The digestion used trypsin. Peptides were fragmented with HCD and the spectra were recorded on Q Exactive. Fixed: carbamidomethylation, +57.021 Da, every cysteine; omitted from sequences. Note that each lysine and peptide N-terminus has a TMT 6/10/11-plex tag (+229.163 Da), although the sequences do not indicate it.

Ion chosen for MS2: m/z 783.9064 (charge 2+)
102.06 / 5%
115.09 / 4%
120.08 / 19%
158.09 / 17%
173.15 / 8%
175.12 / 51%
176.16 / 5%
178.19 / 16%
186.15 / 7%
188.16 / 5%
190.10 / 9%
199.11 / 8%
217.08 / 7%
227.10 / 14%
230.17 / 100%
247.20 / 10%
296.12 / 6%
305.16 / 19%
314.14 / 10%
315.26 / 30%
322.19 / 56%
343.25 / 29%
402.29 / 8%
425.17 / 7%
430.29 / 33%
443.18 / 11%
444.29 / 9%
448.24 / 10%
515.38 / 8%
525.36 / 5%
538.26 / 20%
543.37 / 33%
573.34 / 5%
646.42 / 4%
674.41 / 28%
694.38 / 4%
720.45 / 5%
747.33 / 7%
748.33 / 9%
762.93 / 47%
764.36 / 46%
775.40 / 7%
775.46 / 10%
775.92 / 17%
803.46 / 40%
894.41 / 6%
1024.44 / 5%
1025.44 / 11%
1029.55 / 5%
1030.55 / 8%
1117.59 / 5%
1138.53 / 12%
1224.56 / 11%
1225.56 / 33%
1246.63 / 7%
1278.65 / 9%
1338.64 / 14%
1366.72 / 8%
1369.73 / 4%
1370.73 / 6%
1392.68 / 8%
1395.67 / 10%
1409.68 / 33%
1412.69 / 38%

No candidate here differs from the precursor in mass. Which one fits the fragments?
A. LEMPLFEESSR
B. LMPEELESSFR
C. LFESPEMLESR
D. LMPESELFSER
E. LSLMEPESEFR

Option E. Counting the matched b and y ions gives 4 for A, 5 for B, 6 for C, 6 for D and 12 for E.

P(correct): 99%
What each peak is: 102.06 = Imm-E, 120.08 = Imm-F, 158.09 = y1-17, 175.12 = y1, 199.11 = internal EP-28, 217.08 = internal ES, 227.10 = internal EP, 230.17 = tag ion, 296.12 = internal PES-18, 305.16 = y2-17, 314.14 = internal PES, 315.26 = a1, 322.19 = y2, 343.25 = b1, 402.29 = a2, 430.29 = b2, 443.18 = internal EPES, 515.38 = a3, 525.36 = b3-18, 538.26 = y4, 543.37 = b3, 646.42 = a4, 674.41 = b4, 747.33 = y6-17, 764.36 = y6, 775.46 = a5, 803.46 = b5, 1024.44 = y8, 1029.55 = b7, 1224.56 = y10